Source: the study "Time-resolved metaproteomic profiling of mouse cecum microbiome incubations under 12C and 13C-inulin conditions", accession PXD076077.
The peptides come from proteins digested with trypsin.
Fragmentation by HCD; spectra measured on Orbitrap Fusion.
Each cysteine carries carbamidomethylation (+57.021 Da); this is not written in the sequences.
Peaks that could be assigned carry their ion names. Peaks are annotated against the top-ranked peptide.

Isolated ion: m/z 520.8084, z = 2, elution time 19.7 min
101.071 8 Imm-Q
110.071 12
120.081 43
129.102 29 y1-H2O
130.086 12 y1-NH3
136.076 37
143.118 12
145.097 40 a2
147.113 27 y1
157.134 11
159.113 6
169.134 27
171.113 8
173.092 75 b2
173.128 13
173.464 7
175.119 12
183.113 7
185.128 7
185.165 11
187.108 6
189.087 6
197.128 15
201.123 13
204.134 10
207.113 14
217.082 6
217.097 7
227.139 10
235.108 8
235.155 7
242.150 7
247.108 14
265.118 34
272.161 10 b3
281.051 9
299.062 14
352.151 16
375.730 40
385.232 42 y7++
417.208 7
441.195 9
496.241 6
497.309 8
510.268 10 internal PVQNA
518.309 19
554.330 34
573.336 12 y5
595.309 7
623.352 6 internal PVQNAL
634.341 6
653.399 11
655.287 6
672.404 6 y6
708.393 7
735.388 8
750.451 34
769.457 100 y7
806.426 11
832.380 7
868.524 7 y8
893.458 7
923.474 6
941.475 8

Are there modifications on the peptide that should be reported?
None to report.

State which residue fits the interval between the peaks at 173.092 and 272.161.
With a residue mass of 99.068, valine (V) matches the gap of 99.069.

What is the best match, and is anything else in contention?
1. TAVPVQNALK [99%]

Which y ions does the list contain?
y1, y5, y6, y7 and y8.